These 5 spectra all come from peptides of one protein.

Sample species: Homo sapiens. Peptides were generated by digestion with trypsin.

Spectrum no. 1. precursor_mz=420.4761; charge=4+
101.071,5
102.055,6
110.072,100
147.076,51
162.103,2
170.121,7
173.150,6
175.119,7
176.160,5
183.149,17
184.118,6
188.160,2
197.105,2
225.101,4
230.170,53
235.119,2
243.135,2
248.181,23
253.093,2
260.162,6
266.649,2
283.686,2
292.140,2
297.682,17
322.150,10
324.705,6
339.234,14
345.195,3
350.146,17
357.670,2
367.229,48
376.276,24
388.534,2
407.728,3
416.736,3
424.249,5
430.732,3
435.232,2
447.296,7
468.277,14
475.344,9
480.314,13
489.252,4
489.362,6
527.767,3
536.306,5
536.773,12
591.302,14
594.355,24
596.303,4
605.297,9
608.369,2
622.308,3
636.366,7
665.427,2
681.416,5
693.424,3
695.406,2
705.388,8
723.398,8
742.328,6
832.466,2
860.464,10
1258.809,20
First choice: (tmt)-HTPASHPDHPLLQ
Estimated confidence: 0.99
Peak annotations:
  147.076 y1+
  260.162 y2+
  367.229 b1+
  184.118 b1++
  468.277 b2+
  636.366 b4+
  723.398 b5+
  860.464 b6+
  430.732 b6++
  536.773 b8++
  605.297 b9++
  243.135 y2-NH3+
  705.388 b5-H2O+
  527.767 b8-H2O++
  339.234 a1+
  608.369 a4+
  695.406 a5+
  832.466 a6+
  235.119 int(HP)
  253.093 int(DH)
  322.150 int(SHP)
  350.146 int(HPD)
  101.071 imm Q
  110.072 imm H
  230.170 cleaved tag

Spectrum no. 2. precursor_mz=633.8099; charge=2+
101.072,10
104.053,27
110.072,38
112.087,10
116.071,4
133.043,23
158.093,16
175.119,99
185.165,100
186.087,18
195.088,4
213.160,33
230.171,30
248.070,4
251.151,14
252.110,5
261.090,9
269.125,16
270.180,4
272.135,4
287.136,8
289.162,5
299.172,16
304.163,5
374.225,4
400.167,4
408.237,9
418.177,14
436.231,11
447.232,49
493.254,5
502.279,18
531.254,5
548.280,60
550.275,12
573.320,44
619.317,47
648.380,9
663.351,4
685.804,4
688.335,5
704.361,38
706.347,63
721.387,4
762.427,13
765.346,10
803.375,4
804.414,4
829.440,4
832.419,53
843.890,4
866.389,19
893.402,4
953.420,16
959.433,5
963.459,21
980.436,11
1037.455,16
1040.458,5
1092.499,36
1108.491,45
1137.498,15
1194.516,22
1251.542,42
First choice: (tmt)-GSQAMQMER
Estimated confidence: 0.99
Peak annotations:
  175.119 y1+
  304.163 y2+
  765.346 y6+
  893.402 y7+
  980.436 y8+
  374.225 b2+
  502.279 b3+
  573.320 b4+
  704.361 b5+
  832.419 b6+
  963.459 b7+
  1092.499 b8+
  158.093 y1-NH3+
  287.136 y2-NH3+
  418.177 y3-NH3+
  101.072 imm Q
  104.053 imm M
  112.087 imm R-NH3
  230.171 cleaved tag

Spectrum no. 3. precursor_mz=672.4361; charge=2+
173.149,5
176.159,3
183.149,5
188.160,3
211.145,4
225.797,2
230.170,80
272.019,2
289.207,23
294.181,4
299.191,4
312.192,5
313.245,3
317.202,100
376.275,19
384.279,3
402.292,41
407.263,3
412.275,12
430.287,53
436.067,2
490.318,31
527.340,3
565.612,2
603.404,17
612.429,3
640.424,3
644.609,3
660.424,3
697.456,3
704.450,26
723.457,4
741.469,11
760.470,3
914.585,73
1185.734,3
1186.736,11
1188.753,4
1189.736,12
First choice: (tmt)-SIPLTINK(tmt)
Estimated confidence: 0.99
Peak annotations:
  376.275 y1+
  490.318 y2+
  603.404 y3+
  704.450 y4+
  914.585 y6+
  317.202 b1+
  430.287 b2+
  527.340 b3+
  640.424 b4+
  741.469 b5+
  412.275 b2-H2O+
  723.457 b5-H2O+
  289.207 a1+
  402.292 a2+
  612.429 a4+
  183.149 int(IP-CO)
  211.145 int(IP)
  294.181 int(PLT-H2O)
  312.192 int(PLT)
  230.170 cleaved tag

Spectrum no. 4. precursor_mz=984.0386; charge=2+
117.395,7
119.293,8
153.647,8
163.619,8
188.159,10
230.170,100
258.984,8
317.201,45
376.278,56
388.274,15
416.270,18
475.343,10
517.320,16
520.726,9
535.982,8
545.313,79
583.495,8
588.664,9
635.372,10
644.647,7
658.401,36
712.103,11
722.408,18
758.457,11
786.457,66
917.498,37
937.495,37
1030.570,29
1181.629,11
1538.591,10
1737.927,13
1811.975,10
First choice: (tmt)-SVELQMLTNSC(cam)VK(tmt)
Estimated confidence: 0.99
Peak annotations:
  376.278 y1+
  475.343 y2+
  635.372 y3+
  722.408 y4+
  937.495 y6+
  1181.629 y8+
  317.201 b1+
  416.270 b2+
  545.313 b3+
  658.401 b4+
  786.457 b5+
  917.498 b6+
  1030.570 b7+
  388.274 a2+
  517.320 a3+
  758.457 a5+
  230.170 cleaved tag

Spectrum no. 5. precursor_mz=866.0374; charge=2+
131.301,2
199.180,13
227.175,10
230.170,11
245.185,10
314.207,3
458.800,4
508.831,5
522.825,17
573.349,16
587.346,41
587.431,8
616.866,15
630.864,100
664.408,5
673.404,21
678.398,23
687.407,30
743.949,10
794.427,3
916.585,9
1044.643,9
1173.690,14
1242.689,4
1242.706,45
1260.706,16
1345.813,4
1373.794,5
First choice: (tmt)-K(tmt)LSEQESLLLL
Estimated confidence: 0.99
Peak annotations:
  245.185 y2+
  587.431 b1+
  916.585 b4+
  1044.643 b5+
  522.825 b5++
  1173.690 b6+
  587.346 b6++
  1260.706 b7+
  630.864 b7++
  1373.794 b8+
  687.407 b8++
  743.949 b9++
  227.175 y2-H2O+
  1242.706 b7-H2O+
  678.398 b8-H2O++
  1345.813 a8+
  314.207 int(SLL)
  230.170 cleaved tag

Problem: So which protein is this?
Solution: Breakpoint cluster region protein (BCR, P11274).

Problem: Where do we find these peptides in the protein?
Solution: GSQAMQMER (204-212), HTPASHPDHPLLQ (663-675), KLSEQESLLLL (817-827), SVELQMLTNSCVK (876-888), SIPLTINK (894-901).

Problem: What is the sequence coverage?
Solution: Coverage by residue: 54 of 1271 (4%).